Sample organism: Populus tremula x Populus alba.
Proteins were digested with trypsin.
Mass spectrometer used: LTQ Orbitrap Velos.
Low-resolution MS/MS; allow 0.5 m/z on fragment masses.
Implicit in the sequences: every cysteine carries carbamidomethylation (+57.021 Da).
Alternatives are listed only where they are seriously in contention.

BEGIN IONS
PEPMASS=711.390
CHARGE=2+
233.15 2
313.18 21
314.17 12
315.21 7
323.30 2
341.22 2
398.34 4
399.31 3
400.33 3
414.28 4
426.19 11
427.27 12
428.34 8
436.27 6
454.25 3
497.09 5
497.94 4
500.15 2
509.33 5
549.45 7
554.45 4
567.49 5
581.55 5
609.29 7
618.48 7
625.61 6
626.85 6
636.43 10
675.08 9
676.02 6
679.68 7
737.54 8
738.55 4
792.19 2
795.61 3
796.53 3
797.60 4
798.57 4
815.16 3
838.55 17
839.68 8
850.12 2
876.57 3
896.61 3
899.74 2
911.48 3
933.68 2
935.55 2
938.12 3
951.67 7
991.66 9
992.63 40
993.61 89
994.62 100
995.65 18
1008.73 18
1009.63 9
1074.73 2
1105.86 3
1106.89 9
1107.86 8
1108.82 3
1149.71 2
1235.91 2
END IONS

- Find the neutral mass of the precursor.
  Mass (neutral) 1420.765 Da, computed as (m/z − 1.00728) × 2.

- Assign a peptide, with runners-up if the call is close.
  ISNVGLTTSINFR (confidence 99%)

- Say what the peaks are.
  - 414.28: b4
- 436.27: y3
- 549.45: y4
- 554.45: y10²⁺
- 567.49: b6-NH3
- 618.48: y5-H2O
- 636.43: y5
- 737.54: y6
- 738.55: y6 13C
- 838.55: y7
- 839.68: y7 13C
- 933.68: y8-H2O
- 951.67: y8
- 991.66: y9-NH3
- 1008.73: y9
- 1009.63: y9 13C

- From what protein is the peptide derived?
  Uncharacterized protein (POPTR_002G227600, B9GTW2, Populus trichocarpa), residues 219 to 231; it is shared, with other genes numbering 8.

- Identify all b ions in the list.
  b4.

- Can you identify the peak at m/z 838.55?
  m/z 838.55: y7, the last 7 residues (TTSINFR), charge 1+.

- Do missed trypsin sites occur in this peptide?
  None.